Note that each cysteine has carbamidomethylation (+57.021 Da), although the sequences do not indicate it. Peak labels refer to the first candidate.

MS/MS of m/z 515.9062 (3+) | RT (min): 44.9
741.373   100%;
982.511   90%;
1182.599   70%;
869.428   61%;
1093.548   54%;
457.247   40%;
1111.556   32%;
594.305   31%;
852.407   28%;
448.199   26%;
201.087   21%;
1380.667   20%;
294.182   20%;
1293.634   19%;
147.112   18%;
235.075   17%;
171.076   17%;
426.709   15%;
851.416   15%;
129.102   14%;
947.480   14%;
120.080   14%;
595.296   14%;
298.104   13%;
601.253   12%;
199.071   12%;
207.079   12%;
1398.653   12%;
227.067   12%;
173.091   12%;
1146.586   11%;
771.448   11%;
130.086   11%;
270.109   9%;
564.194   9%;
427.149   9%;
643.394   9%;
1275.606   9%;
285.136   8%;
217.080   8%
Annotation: 120.080 Imm-F; 129.102 y1-H2O; 130.086 y1-NH3; 147.112 y1; 171.076 b2-CH4SO; 173.091 int(EA-CO); 199.071 int(SE-H2O); 201.087 int(EA); 207.079 a2; 217.080 int(SE); 235.075 b2; 285.136 int(FH); 294.182 y2; 426.709 y6-NH3(2+); 448.199 int(FHY); 457.247 y3; 564.194 b5; 594.305 y4; 741.373 y5; 852.407 y6-NH3; 869.428 y6; 982.511 y7; 1093.548 y8-H2O; 1111.556 y8; 1182.599 y9; 1293.634 y10-H2O; 1380.667 y11-H2O; 1398.653 y11
Top candidate: M[Oxidation]SEAELQFHYFK, secure
Molecular formula: C71H100N16O21S
Monoisotopic mass: 1544.6970 Da
Backbone bonds with an ion: 11 of 11
Measured neutral mass: 1544.697 Da

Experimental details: The specimen is from Drosophila melanogaster. Affinity purification coupled to mass spectrometry was used to identify proteins associated with four Polycomb Response Element DNA-binding factors (Combgap, Psq, Zeste and Adf1) in Drosophila. Nuclear extracts from S2 cells were immunoprecipitated with polyclonal antibodies against each factor or with non-immune rabbit IgG as a control, each in triplicate. S2 nuclear extract immunoprecipitated with antibody-coupled protein A Sepharose, SDS elution, TCA precipitation, SDC reduction/alkylation, trypsin digestion, SDB-RPS StageTip cleanup; nanoLC C18 reverse phase, Orbitrap Fusion Lumos, DDA with HCD. Recorded for this sample: strain: S2 cells; material: nuclear extract; extract: immunoprecipitation eluate. The digestion used trypsin. Tandem mass spectra were obtained on Orbitrap Fusion Lumos.